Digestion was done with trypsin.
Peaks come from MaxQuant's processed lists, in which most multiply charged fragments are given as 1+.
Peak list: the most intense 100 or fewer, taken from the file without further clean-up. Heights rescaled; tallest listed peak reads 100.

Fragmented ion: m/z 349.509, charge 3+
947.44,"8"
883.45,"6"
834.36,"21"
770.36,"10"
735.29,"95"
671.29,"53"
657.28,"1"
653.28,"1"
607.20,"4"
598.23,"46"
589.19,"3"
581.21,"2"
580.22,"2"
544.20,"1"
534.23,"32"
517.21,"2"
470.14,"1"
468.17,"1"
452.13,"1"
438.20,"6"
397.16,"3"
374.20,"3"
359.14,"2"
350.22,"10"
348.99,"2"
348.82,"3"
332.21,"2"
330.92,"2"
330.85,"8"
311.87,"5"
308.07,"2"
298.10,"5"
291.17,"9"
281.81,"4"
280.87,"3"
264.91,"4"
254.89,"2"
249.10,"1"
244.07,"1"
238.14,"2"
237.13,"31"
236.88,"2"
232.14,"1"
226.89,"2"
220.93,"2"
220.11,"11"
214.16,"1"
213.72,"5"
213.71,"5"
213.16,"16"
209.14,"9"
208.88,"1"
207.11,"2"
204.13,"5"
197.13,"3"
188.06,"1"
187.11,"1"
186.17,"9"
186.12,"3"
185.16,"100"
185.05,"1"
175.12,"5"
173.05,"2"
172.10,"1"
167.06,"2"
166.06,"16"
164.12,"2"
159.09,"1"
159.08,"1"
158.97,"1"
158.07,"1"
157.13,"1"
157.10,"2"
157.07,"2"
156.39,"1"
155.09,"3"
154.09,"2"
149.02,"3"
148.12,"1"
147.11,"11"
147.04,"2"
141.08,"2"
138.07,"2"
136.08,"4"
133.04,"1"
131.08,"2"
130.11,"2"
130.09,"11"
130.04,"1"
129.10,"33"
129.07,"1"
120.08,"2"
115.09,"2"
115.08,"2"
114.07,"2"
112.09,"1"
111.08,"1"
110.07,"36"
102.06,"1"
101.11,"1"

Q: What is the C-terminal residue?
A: Lysine (K).

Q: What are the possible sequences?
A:
  VLVHC[+57.0215]M[+15.9949]SGK, 99%

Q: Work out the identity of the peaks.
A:
  147.11 y1 +K
  204.13 y2 +G
  291.17 y3 +S
  438.20 y4 +M[+15.9949]
  598.23 y5 +C[+57.0215]
  735.29 y6 +H
  834.36 y7 +V
  947.44 y8 +L
  213.16 b2 +VL
  129.10 y1-H2O
  130.09 y1-NH3
  186.12 y2-H2O
  187.11 y2-NH3
  374.20 y4-CH4SO
  534.23 y5-CH4SO
  580.22 y5-H2O
  581.21 y5-NH3
  671.29 y6-CH4SO
  359.14 y6-H2O^2
  770.36 y7-CH4SO
  883.45 y8-CH4SO
  185.16 a2
  209.14 internal VH-CO
  237.13 internal VH
  298.10 internal HC[+57.0215]
  308.07 internal C[+57.0215]M[+15.9949]
  350.22 internal LVH
  397.16 internal VHC[+57.0215]
  452.13 internal C[+57.0215]M[+15.9949]SG
  544.20 internal VHC[+57.0215]M[+15.9949]
  101.11 imm(K)
  110.07 imm(H)
  133.04 imm(C(cam))
  111.08 imm(H) isotope
  130.11 y1-H2O isotope
  148.12 y1 isotope
  186.17 a2 isotope
  214.16 b2 isotope
  238.14 internal VH isotope

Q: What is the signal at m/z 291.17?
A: m/z 291.17 is assigned as y3, that is, the last 3 residues (SGK), charge 1+.